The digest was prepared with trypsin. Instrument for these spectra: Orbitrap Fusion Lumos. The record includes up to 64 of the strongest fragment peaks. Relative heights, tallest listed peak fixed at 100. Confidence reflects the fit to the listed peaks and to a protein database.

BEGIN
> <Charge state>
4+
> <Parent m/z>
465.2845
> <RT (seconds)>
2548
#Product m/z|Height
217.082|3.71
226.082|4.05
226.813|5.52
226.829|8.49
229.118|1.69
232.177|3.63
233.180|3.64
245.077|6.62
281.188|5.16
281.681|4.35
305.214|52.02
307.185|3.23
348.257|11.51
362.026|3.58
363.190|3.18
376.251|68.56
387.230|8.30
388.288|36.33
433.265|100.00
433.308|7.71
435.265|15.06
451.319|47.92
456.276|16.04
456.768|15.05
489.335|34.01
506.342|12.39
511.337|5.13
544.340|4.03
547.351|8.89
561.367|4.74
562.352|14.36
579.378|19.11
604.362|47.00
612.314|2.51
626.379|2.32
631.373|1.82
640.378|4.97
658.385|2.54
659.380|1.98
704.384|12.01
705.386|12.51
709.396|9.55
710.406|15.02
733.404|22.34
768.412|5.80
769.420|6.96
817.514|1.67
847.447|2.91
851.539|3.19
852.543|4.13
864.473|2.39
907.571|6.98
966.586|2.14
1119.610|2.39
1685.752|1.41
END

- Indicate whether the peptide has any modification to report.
  Yes, the following: a TMTpro tag on the N-terminus, a TMTpro tag on K6 and a TMTpro tag on K8.

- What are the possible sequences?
  - [TMTpro]-AIDENK[TMTpro]QK[TMTpro] | very strong, 99%

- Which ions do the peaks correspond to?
  y1+ (451.32), y2+ (579.38), y3++ (506.34), b1+ (376.25), b2+ (489.34), b3+ (604.36), b4+ (733.40), b5+ (847.45), b6++ (640.38), y1-H2O+ (433.31), y2-H2O+ (561.37), y2-NH3+ (562.35), y2-NH3++ (281.68), b6-H2O++ (631.37), a1+ (348.26), DE-CO internal (217.08), ID internal (229.12), DE internal (245.08), NK[TMTpro] internal (547.35), cleaved tag (305.21)